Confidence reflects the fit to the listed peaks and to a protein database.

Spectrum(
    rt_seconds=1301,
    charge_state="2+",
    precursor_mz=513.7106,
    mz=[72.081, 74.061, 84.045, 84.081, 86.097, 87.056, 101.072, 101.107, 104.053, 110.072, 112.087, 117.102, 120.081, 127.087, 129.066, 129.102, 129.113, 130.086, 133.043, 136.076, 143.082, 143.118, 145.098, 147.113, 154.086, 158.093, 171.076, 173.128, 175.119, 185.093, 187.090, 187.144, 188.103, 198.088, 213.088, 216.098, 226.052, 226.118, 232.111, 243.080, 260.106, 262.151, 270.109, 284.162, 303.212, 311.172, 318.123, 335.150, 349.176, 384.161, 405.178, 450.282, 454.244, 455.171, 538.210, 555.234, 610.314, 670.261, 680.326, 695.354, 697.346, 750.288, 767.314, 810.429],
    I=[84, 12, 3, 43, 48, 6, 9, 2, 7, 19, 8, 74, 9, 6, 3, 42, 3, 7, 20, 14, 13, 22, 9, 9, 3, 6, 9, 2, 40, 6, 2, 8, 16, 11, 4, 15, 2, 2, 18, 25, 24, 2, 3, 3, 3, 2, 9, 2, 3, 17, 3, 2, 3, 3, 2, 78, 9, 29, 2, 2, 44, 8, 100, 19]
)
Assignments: 175.119 y1 | 335.150 y2 | 555.234 y4 | 670.261 y5 | 767.314 y6 | 384.161 y6(2+) | 260.106 b2 | 158.093 y1-NH3 | 318.123 y2-NH3 | 538.210 y4-NH3 | 750.288 y6-NH3 | 455.171 y7-H2O(2+) | 232.111 a2 | 185.093 int. PD-CO | 213.088 int. PD | 270.109 int. PDG | 72.081 V immonium | 112.087 R-NH3 immonium | 129.113 R immonium | 133.043 C(cam) immonium | 136.076 Y immonium
Possible sequences:
- VC(cam)PDGYC(cam)R	very high
Mods: carbamidomethylation on C2 and carbamidomethylation on C7
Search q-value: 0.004

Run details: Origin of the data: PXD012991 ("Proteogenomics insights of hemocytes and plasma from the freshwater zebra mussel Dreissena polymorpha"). Organism: Dreissena polymorpha. Enzymatic digestion was performed using trypsin. What were the spectra measured on? Q Exactive.